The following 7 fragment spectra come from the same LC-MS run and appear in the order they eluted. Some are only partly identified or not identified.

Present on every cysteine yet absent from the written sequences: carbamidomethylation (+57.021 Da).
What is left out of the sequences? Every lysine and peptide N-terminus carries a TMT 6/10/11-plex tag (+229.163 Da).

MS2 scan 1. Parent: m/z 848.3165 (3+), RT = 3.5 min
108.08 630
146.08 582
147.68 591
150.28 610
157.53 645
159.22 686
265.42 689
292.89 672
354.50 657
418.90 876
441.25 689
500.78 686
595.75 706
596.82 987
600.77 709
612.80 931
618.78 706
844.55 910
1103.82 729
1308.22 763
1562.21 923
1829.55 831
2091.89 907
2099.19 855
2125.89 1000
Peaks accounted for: no assignments
Rank 1: not identified
Measured neutral mass: 2541.928 Da

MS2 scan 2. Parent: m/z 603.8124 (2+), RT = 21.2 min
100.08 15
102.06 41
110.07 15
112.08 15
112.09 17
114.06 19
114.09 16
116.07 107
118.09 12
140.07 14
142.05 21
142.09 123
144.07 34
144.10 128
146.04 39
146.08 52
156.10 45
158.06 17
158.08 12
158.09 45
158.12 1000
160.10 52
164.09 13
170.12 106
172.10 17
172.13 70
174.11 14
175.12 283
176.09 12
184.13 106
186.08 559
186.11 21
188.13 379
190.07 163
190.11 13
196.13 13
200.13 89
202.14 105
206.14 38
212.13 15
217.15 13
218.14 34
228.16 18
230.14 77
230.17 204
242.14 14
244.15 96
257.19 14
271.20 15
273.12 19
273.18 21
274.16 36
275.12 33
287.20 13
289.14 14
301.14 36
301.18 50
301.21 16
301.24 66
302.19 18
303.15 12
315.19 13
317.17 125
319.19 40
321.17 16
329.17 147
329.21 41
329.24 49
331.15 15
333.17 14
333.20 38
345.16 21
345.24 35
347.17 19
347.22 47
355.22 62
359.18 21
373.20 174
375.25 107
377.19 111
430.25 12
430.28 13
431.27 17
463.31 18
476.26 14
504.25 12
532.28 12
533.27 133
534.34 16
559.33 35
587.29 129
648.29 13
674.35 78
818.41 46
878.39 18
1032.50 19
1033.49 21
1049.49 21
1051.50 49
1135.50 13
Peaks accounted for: 175.12 is y1 +R, 533.27 is y5, 648.29 is y6 +D, 878.39 is y8 +TE, 329.24 is b1 +V, 430.28 is b2 +T, 559.33 is b3 +E, 674.35 is b4 +D, 818.41 is b6 +SG, 1032.50 is b8 +VD, 158.09 is y1-NH3, 273.12 is y2-NH3, 301.24 is a1, 102.06 is imm E, 112.09 is imm R-NH3, 230.17 is tag ion
Rank 1: VTEDSGVDR
How sure: fairly confident, 90%
Formula: C46[13C]4H84N13[15N]O20
Protein: Latent-transforming growth factor beta-binding protein 1 (Ltbp1, Q8CG19)
Measured neutral mass: 1205.610 Da

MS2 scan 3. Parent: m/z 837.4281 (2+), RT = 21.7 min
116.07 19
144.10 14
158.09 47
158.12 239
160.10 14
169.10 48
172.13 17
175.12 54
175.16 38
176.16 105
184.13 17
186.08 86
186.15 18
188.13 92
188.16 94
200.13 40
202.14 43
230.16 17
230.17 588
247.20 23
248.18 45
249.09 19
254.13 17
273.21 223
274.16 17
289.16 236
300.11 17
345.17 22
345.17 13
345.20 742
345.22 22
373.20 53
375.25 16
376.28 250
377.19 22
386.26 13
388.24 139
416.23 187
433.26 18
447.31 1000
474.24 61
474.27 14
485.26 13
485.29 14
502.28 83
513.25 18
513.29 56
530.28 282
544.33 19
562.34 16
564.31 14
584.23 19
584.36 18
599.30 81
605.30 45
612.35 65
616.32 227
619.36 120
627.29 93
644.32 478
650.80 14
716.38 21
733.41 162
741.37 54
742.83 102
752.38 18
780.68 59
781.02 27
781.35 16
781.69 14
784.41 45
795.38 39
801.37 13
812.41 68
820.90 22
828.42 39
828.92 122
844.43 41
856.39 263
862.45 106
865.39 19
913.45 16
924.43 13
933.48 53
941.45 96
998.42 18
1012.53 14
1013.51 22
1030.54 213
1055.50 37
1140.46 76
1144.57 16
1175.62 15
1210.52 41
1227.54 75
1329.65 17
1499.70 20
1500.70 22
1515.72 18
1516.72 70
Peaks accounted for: 376.28 is y1 +K, 447.31 is y2 +A, 562.34 is y3 +D, 619.36 is y4 +G, 733.41 is y5 +N, 862.45 is y6 +E, 933.48 is y7 +A, 1030.54 is y8 +P, 1144.57 is y9 +N, 1329.65 is y11 +AN, 345.20 is b1 +D, 416.23 is b2 +A, 530.28 is b3 +N, 644.32 is b4 +N, 741.37 is b5 +P, 812.41 is b6 +A, 941.45 is b7 +E, 1055.50 is b8 +N, 1227.54 is b10 +GD, 544.33 is y3-H2O, 716.38 is y5-NH3, 844.43 is y6-H2O, 1012.53 is y8-H2O, 1013.51 is y8-NH3, 513.25 is b3-NH3, 627.29 is b4-NH3, 795.38 is b6-NH3, 924.43 is b7-NH3, 1210.52 is b10-NH3, 388.24 is a2, 502.28 is a3, 616.32 is a4, 784.41 is a6, 913.45 is a7, 828.42 is precursor-H2O++, 828.92 is precursor-NH3++, 169.10 is int(PA), 584.23 is int(PAENGD), 230.17 is tag ion
Rank 1: DANNPAENGDAK
How sure: confident, 99%
Formula: C63[13C]8H114N18[15N]2O26
Measured neutral mass: 1672.842 Da

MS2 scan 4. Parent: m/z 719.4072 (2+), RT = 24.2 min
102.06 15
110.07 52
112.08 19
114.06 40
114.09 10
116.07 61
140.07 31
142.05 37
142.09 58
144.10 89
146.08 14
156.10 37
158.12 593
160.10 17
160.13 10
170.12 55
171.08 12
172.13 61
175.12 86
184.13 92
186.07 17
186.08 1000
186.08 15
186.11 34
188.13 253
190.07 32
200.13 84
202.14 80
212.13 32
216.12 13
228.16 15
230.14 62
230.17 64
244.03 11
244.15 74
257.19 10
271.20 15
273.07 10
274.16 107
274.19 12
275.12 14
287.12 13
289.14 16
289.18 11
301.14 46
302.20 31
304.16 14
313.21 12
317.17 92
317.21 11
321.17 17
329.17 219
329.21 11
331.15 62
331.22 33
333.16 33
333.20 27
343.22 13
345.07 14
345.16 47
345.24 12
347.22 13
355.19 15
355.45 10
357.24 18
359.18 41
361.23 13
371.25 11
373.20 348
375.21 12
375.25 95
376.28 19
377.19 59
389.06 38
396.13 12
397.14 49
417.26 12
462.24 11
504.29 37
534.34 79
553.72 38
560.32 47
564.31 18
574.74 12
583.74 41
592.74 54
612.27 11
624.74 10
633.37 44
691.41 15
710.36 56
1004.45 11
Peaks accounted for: no assignments
Rank 1: not identified
Measured neutral mass: 1436.800 Da

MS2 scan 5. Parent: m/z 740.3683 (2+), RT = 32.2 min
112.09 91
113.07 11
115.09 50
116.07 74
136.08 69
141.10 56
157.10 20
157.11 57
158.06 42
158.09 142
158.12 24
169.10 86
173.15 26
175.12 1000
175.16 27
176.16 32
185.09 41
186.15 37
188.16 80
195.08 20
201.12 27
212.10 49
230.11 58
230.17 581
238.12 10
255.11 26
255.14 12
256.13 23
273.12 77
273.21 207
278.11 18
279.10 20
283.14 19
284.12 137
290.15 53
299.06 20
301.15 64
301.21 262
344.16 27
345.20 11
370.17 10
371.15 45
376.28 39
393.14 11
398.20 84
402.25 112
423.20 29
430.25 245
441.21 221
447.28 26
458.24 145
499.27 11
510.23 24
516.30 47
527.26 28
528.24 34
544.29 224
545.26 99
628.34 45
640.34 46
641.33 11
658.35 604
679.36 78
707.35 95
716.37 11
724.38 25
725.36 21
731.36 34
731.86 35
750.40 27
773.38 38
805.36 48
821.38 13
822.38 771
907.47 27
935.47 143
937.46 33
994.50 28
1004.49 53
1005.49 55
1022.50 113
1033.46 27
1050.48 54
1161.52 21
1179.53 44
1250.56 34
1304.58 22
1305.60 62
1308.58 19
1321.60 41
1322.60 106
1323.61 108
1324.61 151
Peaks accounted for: 175.12 is y1 +R, 290.15 is y2 +D, 458.24 is y4 +PA, 545.26 is y5 +S, 658.35 is y6 +I, 773.38 is y7 +D, 1050.48 is y9 +NY, 1179.53 is y10 +E, 301.21 is b1 +A, 430.25 is b2 +E, 544.29 is b3 +N, 707.35 is b4 +Y, 822.38 is b5 +D, 935.47 is b6 +I, 1022.50 is b7 +S, 1305.60 is b10 +PAD, 157.11 is y1-H2O, 158.09 is y1-NH3, 273.12 is y2-NH3, 344.16 is y3-NH3, 441.21 is y4-NH3, 528.24 is y5-NH3, 640.34 is y6-H2O, 1033.46 is y9-NH3, 1161.52 is y10-H2O, 527.26 is b3-NH3, 805.36 is b5-NH3, 1004.49 is b7-H2O, 273.21 is a1, 402.25 is a2, 516.30 is a3, 679.36 is a4, 907.47 is a6, 994.50 is a7, 731.36 is precursor-H2O++, 731.86 is precursor-NH3++, 141.10 is int(PA-CO), 157.10 is int(SP-CO), 169.10 is int(PA), 185.09 is int(SP), 201.12 is int(IS), 238.12 is int(SPA-H2O), 256.13 is int(SPA), 278.11 is int(NY), 279.10 is int(YD), 284.12 is int(PAD), 371.15 is int(SPAD), 393.14 is int(NYD), 112.09 is imm R-NH3, 136.08 is imm Y, 230.17 is tag ion, 1005.49 is b7-H2O iso1
Rank 1: AENYDISPADR
How sure: confident, 99%
Formula: C60[13C]4H99N16[15N]O23
Protein: Ubiquitin-like modifier-activating enzyme 1 (Uba1, Q02053)
Measured neutral mass: 1478.722 Da

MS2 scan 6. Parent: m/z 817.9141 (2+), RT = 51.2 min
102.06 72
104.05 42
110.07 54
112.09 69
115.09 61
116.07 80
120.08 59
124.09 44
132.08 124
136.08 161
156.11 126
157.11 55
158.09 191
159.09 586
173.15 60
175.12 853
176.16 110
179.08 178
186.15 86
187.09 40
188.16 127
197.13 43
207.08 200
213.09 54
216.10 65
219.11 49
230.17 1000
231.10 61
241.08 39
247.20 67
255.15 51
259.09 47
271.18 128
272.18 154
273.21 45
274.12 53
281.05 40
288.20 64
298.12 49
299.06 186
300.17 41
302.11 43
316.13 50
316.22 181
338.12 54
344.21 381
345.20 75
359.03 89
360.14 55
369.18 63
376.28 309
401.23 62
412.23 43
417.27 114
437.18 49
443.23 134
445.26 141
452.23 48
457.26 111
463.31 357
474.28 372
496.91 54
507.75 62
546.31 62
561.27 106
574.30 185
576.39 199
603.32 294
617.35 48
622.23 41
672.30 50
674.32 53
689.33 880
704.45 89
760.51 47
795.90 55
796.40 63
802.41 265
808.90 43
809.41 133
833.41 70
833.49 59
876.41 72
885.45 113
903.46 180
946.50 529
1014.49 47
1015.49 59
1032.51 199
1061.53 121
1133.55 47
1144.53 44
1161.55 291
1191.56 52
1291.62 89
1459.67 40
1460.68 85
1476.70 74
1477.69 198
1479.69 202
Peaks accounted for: 175.12 is y1 +R, 288.20 is y2 +L, 474.28 is y3 +W, 603.32 is y4 +E, 833.41 is y6 +TE, 946.50 is y7 +L, 1061.53 is y8 +D, 1291.62 is y10 +TE, 344.21 is b1 +N, 445.26 is b2 +T, 574.30 is b3 +E, 689.33 is b4 +D, 802.41 is b5 +L, 903.46 is b6 +T, 1032.51 is b7 +E, 1161.55 is b8 +E, 157.11 is y1-H2O, 158.09 is y1-NH3, 271.18 is y2-NH3, 457.26 is y3-NH3, 672.30 is b4-NH3, 885.45 is b6-H2O, 1014.49 is b7-H2O, 316.22 is a1, 417.27 is a2, 546.31 is a3, 1133.55 is a8, 808.90 is precursor-H2O++, 809.41 is precursor-NH3++, 213.09 is int(TE-H2O), 231.10 is int(TE), 241.08 is int(EE-H2O), 259.09 is int(EE), 272.18 is int(WL-CO), 298.12 is int(EW-H2O), 300.17 is int(WL), 316.13 is int(EW), 360.14 is int(TEE), 102.06 is imm E, 112.09 is imm R-NH3, 159.09 is imm W, 230.17 is tag ion, 1015.49 is b7-H2O iso1
Rank 1: NTEDLTEEWLR
How sure: confident, 99%
Formula: C68[13C]4H112N17[15N]O25
Protein: Glia maturation factor beta (Gmfb, Q9CQI3)
Measured neutral mass: 1633.814 Da

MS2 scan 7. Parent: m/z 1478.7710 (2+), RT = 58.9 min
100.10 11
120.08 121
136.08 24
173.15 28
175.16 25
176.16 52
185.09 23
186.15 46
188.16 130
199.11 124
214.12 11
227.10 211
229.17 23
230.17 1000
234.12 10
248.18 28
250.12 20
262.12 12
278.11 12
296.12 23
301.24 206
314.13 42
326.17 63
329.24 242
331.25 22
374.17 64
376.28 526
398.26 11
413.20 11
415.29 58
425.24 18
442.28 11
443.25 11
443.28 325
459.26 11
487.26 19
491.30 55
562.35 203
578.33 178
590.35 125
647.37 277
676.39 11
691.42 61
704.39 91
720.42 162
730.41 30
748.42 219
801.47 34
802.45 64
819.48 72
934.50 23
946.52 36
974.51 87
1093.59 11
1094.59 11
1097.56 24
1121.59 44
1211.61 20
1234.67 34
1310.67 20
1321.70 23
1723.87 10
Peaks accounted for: 376.28 is y1 +K, 491.30 is y2 +D, 578.33 is y3 +S, 691.42 is y4 +I, 819.48 is y5 +Q, 934.50 is y6 +D, 1097.56 is y7 +Y, 1211.61 is y8 +N, 1310.67 is y9 +V, 329.24 is b1 +V, 443.28 is b2 +N, 590.35 is b3 +F, 647.37 is b4 +G, 748.42 is b5 +T, 974.51 is b7 +PE, 1121.59 is b8 +F, 1234.67 is b9 +L, 1321.70 is b10 +S, 801.47 is y5-H2O, 802.45 is y5-NH3, 730.41 is b5-H2O, 301.24 is a1, 415.29 is a2, 562.35 is a3, 720.42 is a5, 946.52 is a7, 1093.59 is a8, 185.09 is int(SP), 199.11 is int(TP), 214.12 is int(VN), 227.10 is int(PE), 234.12 is int(NF-CO), 250.12 is int(NY-CO), 262.12 is int(NF), 278.11 is int(NY), 296.12 is int(SPE-H2O), 314.13 is int(SPE), 326.17 is int(PEV), 374.17 is int(PEF), 413.20 is int(SPEV), 425.24 is int(PEVV), 487.26 is int(PEFL), 120.08 is imm F, 136.08 is imm Y, 230.17 is tag ion, 1094.59 is a8 iso1
Rank 1: VNFGTPEFLSPEVVNYDQISDK
How sure: confident, 99%
Formula: C129[13C]8H208N28[15N]2O42
Protein: Myosin light chain kinase 2, skeletal/cardiac muscle (Mylk2, Q8VCR8)
Measured neutral mass: 2955.527 Da

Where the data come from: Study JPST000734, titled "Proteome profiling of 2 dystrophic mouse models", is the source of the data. The material is from Mus musculus. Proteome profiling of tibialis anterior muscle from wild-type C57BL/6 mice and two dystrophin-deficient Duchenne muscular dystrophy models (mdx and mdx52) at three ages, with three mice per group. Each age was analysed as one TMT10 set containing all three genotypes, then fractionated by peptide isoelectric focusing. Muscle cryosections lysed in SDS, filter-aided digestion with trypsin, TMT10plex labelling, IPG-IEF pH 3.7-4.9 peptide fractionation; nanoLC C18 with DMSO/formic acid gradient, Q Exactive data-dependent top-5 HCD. Proteins were cut into peptides with trypsin. Instrument used: Q Exactive. Fragmentation used: HCD.